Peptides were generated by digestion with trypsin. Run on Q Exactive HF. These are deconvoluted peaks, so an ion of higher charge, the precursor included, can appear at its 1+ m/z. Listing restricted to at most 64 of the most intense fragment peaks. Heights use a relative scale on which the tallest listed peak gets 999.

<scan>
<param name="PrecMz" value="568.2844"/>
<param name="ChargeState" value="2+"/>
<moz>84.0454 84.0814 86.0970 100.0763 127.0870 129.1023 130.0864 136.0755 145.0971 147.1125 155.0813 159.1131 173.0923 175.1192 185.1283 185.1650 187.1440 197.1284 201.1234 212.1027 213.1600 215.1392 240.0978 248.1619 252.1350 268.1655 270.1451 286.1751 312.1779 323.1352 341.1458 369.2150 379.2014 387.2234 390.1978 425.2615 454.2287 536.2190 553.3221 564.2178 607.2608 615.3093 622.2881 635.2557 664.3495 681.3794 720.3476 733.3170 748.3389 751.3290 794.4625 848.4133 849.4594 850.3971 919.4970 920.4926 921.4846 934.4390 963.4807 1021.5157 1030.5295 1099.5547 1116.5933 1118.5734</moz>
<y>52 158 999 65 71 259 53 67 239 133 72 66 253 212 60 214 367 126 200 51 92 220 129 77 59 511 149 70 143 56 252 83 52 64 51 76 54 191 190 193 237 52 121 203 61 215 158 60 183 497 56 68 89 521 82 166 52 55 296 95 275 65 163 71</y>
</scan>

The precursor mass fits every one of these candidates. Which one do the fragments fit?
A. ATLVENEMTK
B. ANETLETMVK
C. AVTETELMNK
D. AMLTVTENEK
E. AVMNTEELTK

It's A: ATLVENEMTK. Counting the matched b and y ions gives 9 for A, 1 for B, 1 for C, 2 for D and 2 for E.

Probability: 99%
Ion assignments: 147.1125 y1; 248.1619 y2; 379.2014 y3; 622.2881 y5; 751.3290 y6; 850.3971 y7; 963.4807 y8; 173.0923 b2; 286.1751 b3; 129.1023 y1-18; 130.0864 y1-17; 733.3170 y6-18; 155.0813 b2-18; 268.1655 b3-18; 145.0971 a2; 84.0454 imm(E-18); 84.0814 imm(K-17); 86.0970 imm(L/I)